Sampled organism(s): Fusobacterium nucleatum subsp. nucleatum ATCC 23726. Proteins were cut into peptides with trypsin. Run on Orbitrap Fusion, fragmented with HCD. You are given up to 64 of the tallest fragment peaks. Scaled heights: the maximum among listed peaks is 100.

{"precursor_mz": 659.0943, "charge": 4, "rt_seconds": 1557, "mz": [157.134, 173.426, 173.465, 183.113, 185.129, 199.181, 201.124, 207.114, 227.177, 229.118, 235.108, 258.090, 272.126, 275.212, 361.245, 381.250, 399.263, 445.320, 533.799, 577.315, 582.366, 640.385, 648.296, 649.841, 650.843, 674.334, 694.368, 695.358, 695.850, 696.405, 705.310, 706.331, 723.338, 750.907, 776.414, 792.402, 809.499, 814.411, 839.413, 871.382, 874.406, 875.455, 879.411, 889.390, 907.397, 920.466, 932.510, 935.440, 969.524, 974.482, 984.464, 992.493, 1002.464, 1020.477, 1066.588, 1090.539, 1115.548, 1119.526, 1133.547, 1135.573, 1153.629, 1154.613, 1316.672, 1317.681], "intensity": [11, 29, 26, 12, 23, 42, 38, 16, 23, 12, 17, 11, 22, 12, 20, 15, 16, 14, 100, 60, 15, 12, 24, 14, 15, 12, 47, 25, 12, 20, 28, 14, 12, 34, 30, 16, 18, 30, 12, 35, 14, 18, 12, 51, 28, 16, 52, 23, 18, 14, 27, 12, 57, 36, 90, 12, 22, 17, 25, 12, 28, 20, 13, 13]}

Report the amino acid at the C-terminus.
K, that is, lysine.

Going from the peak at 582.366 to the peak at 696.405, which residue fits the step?
Gap: 114.039 | Match: asparagine (N) | Residue mass: 114.043

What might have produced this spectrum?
{"EAEAHQGPSIIIAYSPC(cam)INHGIKK": "confident"}

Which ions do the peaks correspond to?
- IA-CO internal, 157.134
- SI-H2O internal, 183.113
- IA internal, 185.129
- II-CO internal, 199.181
- SI internal, 201.124
- AY-CO internal, 207.114
- II internal, 227.177
- AY internal, 235.108
- PC(cam) internal, 258.090
- AEA internal, 272.126
- y2, 275.212
- y4, 445.320
- y9++, 533.799
- y10++, 577.315
- y5, 582.366
- y11-H2O++, 649.841
- b13-NH3++, 650.843
- y12++, 694.368
- y6, 696.405
- b7-H2O, 705.310
- y13++, 750.907
- y7, 809.499
- b9-H2O, 889.390
- b9, 907.397
- y8, 969.524
- b10-H2O, 1002.464
- b10, 1020.477
- y9, 1066.588
- b11-H2O, 1115.548
- b11, 1133.547
- y10, 1153.629
- y11, 1316.672
- b13, 1317.681

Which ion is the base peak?
The ion observed at m/z 533.799 is y9++. It represents the last 9 residues (PCINHGIKK), charge 2+.